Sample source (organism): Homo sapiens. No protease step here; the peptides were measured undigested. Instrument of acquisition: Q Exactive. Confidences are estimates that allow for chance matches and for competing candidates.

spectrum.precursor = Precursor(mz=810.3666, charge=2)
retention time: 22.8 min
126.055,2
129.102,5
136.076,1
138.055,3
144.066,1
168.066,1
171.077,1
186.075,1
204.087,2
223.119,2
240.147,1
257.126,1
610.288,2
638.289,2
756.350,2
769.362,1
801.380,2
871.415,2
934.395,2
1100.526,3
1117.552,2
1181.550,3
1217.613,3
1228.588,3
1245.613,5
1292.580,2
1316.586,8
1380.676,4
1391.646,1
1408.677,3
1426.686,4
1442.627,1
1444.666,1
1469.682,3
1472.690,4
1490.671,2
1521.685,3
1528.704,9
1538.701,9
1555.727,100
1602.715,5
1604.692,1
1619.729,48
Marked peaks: immonium Y (136.076); b2-64 (240.147); y7 (934.395); b9-64 (1117.552); b9 (1181.550); b10-64 (1245.613); b10-17 (1292.580); y10 (1316.586); b11-64 (1408.677); a11 (1444.666); b11 (1472.690); p (1619.729)
Possible peptides:
#1 M(ox)RPREHETQQYE (90%)
Calculated monoisotopic mass: 1618.7158 Da | Mass error: +1.8 ppm | Intensity explained: 31% | Backbone bonds with an ion: 4 of 11 | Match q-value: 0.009 | From protein: Ameloblastin (AMBN, Q9NP70) | Residues: 89-100 | Protein's organism: Homo sapiens | Measured neutral mass: 1618.719 Da